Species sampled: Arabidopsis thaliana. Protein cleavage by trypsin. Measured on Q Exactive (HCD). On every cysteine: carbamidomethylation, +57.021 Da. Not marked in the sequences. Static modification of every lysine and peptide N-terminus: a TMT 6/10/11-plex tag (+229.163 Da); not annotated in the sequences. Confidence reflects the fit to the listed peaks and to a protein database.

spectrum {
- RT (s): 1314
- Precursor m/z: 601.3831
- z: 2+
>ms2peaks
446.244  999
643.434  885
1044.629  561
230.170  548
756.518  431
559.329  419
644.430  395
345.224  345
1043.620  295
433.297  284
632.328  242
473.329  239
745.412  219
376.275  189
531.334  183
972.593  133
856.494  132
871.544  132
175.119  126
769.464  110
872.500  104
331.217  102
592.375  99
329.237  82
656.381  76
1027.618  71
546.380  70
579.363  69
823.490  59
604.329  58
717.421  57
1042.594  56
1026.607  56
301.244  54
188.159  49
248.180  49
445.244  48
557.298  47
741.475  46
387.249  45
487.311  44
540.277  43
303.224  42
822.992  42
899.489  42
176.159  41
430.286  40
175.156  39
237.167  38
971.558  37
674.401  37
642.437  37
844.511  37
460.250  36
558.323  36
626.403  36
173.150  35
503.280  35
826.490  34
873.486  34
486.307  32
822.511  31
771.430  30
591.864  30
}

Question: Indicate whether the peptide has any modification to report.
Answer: No, none to report.

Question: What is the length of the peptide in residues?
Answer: The peptide has 7 residues.

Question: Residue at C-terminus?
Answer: K = lysine.

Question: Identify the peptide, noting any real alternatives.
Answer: TDLPIGK
Est. probability: 0.99

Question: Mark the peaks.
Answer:
446.244  b2
643.434  y4
230.170  intact tag
756.518  y5
559.329  b3
433.297  y2
376.275  y1
531.334  a3
871.544  y6
769.464  b5
331.217  b1
592.375  precursor-H2O++
656.381  b4
546.380  y3
303.224  a1
626.403  y4-NH3
826.490  b6

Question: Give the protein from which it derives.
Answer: Probable beta-D-xylosidase 7 (BXL7, Q9SGZ5), residues 41 to 47 (not unique: other genes encoding it, 2).

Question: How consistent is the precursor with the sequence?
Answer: The calculated m/z comes out at 601.3815, for an error of +2.7 ppm.

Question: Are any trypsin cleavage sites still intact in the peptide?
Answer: No, none.

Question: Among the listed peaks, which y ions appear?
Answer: y1, y2, y3, y4, y5 and y6.